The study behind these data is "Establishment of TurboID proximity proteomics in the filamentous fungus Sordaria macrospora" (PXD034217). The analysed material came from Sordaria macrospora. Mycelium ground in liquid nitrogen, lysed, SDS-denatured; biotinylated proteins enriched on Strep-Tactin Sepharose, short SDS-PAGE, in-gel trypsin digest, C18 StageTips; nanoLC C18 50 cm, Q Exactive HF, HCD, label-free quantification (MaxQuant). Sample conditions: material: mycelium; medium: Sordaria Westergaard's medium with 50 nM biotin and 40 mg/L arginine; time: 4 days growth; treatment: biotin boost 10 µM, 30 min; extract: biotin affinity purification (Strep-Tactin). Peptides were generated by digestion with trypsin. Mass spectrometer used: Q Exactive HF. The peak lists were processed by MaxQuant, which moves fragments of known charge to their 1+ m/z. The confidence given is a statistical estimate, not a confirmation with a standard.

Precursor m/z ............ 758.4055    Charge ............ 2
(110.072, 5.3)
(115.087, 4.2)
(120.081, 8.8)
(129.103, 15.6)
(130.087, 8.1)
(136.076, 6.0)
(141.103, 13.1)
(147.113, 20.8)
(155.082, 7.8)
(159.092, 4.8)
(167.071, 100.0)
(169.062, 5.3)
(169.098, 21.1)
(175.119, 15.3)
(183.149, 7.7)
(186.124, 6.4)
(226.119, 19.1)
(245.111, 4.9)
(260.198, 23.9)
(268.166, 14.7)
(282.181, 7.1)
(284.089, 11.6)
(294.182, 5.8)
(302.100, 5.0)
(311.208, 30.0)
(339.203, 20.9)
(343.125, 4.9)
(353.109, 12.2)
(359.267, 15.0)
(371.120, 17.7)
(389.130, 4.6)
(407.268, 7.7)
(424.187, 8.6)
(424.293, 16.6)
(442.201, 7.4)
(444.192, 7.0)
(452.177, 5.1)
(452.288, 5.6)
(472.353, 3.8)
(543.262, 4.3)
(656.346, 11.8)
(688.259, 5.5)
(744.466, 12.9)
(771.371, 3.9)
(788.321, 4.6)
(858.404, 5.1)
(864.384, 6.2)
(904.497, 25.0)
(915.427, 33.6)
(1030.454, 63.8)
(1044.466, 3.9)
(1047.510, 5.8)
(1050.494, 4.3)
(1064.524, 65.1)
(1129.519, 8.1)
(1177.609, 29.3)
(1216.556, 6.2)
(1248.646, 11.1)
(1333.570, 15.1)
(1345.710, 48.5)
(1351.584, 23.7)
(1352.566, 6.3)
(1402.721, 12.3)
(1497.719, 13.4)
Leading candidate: LGPALC[+57.0215]C[+57.0215]GNTIVLK
Probability correct: 99%
Runners-up: none
Modified residues: carbamidomethylation on C6 and carbamidomethylation on C7
Chemical formula: C65H114N18O19S2
Monoisotopic mass: 1514.7949 Da
Intensity explained: 44%
Bonds covered: 11 of 13
From protein: aldehyde dehydrogenase (NAD(+)) (SMACR_06449, A0A8S8ZH80)
Protein positions: 225-238
Species: Sordaria macrospora
Neutral mass: 1514.796 Da
Fragment annotation: 129.103 y1-H2O+; 130.087 y1-NH3+; 147.113 y1+; 226.119 int. GPA; 260.198 y2+; 268.166 b3+; 282.181 int. PAL; 311.208 a4+; 339.203 b4+; 359.267 y3+; 424.293 a5+; 452.288 b5+; 472.353 y4+; 744.466 y7+; 904.497 y8+; 1044.466 b10+; 1064.524 y9+; 1177.609 y10+; 1248.646 y11+; 1345.710 y12+; 1402.721 y13+